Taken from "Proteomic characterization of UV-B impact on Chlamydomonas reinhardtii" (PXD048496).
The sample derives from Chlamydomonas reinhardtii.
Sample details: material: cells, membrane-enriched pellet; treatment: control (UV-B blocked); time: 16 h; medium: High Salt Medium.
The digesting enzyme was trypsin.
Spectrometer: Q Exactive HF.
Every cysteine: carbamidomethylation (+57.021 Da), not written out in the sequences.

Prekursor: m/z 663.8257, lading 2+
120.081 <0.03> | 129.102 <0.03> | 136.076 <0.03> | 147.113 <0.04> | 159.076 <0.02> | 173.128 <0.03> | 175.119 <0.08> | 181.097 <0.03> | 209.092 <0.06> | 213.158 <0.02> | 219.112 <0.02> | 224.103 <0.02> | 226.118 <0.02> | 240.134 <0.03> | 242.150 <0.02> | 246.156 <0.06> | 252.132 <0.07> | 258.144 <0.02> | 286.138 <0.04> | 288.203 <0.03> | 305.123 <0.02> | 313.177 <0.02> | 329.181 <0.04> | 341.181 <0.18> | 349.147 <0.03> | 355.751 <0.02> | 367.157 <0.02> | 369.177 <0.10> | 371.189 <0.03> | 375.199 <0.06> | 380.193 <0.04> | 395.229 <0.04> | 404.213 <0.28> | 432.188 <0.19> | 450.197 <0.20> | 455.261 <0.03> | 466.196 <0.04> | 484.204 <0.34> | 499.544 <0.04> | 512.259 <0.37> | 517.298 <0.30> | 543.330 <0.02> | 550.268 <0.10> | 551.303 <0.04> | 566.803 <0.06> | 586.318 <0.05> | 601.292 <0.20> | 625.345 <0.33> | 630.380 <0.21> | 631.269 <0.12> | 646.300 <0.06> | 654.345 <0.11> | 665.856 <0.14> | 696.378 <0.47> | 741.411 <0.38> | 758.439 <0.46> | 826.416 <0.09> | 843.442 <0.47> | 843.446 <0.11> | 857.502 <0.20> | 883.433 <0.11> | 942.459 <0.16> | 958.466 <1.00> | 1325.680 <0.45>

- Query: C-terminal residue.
  Arginine (R).

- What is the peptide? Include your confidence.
  (pyro)-QSGIDFALHEAR
Confidence: 99%

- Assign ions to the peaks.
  {"175.119": "y1", "246.156": "y2", "375.199": "y3", "512.259": "y4", "625.345": "y5", "696.378": "y6", "843.446": "y7", "958.466": "y8", "369.177": "b4", "484.204": "b5", "631.269": "b6", "826.416": "y7-NH3", "466.196": "b5-H2O", "341.181": "a4", "240.134": "int(SGI-H2O)", "258.144": "int(SGI)", "286.138": "int(GID)", "380.193": "int(LHE)", "120.081": "imm. F"}

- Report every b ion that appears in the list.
  b4, b5 and b6.